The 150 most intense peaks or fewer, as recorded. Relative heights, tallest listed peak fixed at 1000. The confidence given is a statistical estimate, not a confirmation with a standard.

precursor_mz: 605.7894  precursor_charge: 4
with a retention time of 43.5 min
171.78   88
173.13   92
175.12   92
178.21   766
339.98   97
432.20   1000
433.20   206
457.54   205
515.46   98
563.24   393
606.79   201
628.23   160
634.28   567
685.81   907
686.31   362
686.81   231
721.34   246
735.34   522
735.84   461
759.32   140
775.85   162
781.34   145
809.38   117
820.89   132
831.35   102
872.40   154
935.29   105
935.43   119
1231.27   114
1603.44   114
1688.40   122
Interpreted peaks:
175.12 → y1
432.20 → y3
563.24 → y4
634.28 → y5
781.34 → y6
433.20 → int(ADVF)
Likeliest peptide: GIPAEELPAHHAMADVFAMPC(+57.02)R
Match probability: 60%

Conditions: This sample is of Mycolicibacterium smegmatis origin. Sample details: material: cells; genotype: wild type (untagged); time: stationary phase (24 h); medium: Middlebrook 7H9 with 0.2% glycerol and 0.05% Tween 80; extract: anti-FLAG immunoprecipitation eluate. Peptides were generated by digestion with trypsin. Acquisition: HCD on Orbitrap Fusion Lumos.